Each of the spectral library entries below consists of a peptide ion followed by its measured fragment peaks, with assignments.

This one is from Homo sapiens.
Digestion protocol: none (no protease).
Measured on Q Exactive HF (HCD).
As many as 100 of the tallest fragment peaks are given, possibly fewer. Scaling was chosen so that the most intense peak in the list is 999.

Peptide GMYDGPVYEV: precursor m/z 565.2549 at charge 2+
84.0458 , 111 "imm E-H2O"
84.0822 , 75
86.0979 , 341
87.0567 , 17
89.0611 , 29
91.0557 , 16
101.0724 , 40
102.0564 , 251 "imm E"
103.0404 , 20
104.0542 , 22 "imm M"
110.0727 , 32
113.0724 , 283
115.0880 , 18
118.0877 , 420 "y1"
119.0504 , 17
120.0822 , 129
127.0878 , 22
129.1037 , 122
132.1033 , 67
133.0873 , 34
136.0771 , 999 "imm Y"
155.0832 , 70
159.0781 , 18
161.0760 , 197 "a2"
167.0833 , 18
169.1353 , 96
173.1302 , 28
183.1148 , 154
189.0710 , 117 "b2"
195.1149 , 17
197.1305 , 61
201.0892 , 19
211.1098 , 25
212.7474 , 60
212.7603 , 30
215.1414 , 32
217.0843 , 22
219.1358 , 26
226.1574 , 44
229.1207 , 376 "y2-H2O"
235.1465 , 198
242.1522 , 23
243.1190 , 23
243.1363 , 51
247.1314 , 57 "y2"
252.1003 , 18
254.1523 , 64 "int(GPV)"
263.1417 , 52
265.1210 , 163
266.1522 , 22
270.1116 , 44 "int(DGP)"
279.1003 , 31
293.1160 , 277
302.1111 , 20
322.5785 , 33
323.1501 , 20
323.1752 , 27
336.1223 , 33 "int(YDG)"
341.1859 , 57
351.1694 , 27
352.1356 , 24 "b3"
360.1950 , 28 "int(PVY)"
365.1228 , 19
365.1851 , 21
369.1803 , 57 "int(DGPV)"
372.1941 , 17
389.2216 , 32
389.6649 , 17
392.1855 , 27 "y3-H2O"
406.1840 , 18
410.1965 , 40 "y3"
417.2170 , 19 "int(GPVY)"
421.6656 , 43
457.1838 , 28
459.2285 , 31
467.1628 , 24 "b4"
486.2388 , 34
487.2239 , 26
504.2495 , 32
514.2315 , 26
521.2151 , 25
528.8586 , 46
532.2441 , 39
546.2613 , 20
546.8680 , 25
550.3388 , 24
551.3419 , 29
557.2452 , 24
570.2617 , 21
606.3186 , 17 "y5"
617.2820 , 18
649.4104 , 22
650.4108 , 38
692.3127 , 18 "a7"
702.2982 , 27 "b7-H2O"
720.3105 , 45 "b7"
757.2316 , 21
865.4877 , 37
866.4900 , 103
965.5547 , 17
How sure: firm

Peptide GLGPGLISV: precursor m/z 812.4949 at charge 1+
57.1684 , 42
60.2236 , 36
65.0764 , 40
70.0665 , 223 "imm P"
72.0822 , 81 "imm V"
81.6918 , 39
84.0823 , 94
86.0978 , 254 "imm L/I"
86.7793 , 38
89.0611 , 150
94.7189 , 41
98.4824 , 43
99.0455 , 51
110.0729 , 45
118.4004 , 40
127.0879 , 44
129.1037 , 97
133.0872 , 127
155.0831 , 310
171.1141 , 56 "b2"
172.1096 , 476
199.1822 , 95
201.1260 , 96
205.1199 , 128 "y2"
212.1049 , 212 "int(GPG)"
222.2639 , 42
227.1772 , 95
228.1364 , 84 "b3"
229.1320 , 443
239.1777 , 88
240.1725 , 154
247.0831 , 52
268.1681 , 577 "int(LGP)"
280.1688 , 104
285.1942 , 130
296.1638 , 51
296.1999 , 60
297.1954 , 614 "a4"
302.1068 , 185
318.2048 , 101 "y3"
325.1899 , 799 "b4"
337.1893 , 59
341.2220 , 85
342.2165 , 122
347.1747 , 98
353.2588 , 390
354.2167 , 190 "a5"
364.2003 , 89 "b5-H2O"
365.2589 , 102
381.2539 , 350 "int(PGLI)"
382.2122 , 480 "b5"
393.2535 , 310
394.2111 , 76
409.2832 , 132
410.2802 , 740
412.2215 , 62
422.2797 , 57
438.2753 , 738
441.8403 , 46
449.2917 , 122
450.2758 , 308
451.2334 , 83
460.2605 , 78
465.2847 , 58
467.3020 , 999 "a6"
468.2845 , 76 "int(PGLIS)"
477.2867 , 952 "b6-H2O"
480.4505 , 52
495.2974 , 930 "b6"
499.1648 , 43
506.3384 , 157
525.3080 , 86
535.3659 , 73
562.3763 , 83
563.3600 , 150
578.3281 , 49
580.3878 , 545 "a7"
582.3262 , 45
585.3654 , 459 "y6"
590.3712 , 727 "b7-H2O"
608.3808 , 270 "b7"
642.3860 , 264 "y7"
677.4037 , 74 "b8-H2O"
710.3269 , 46
758.3055 , 100
794.4777 , 73 "precursor-H2O"
How sure: good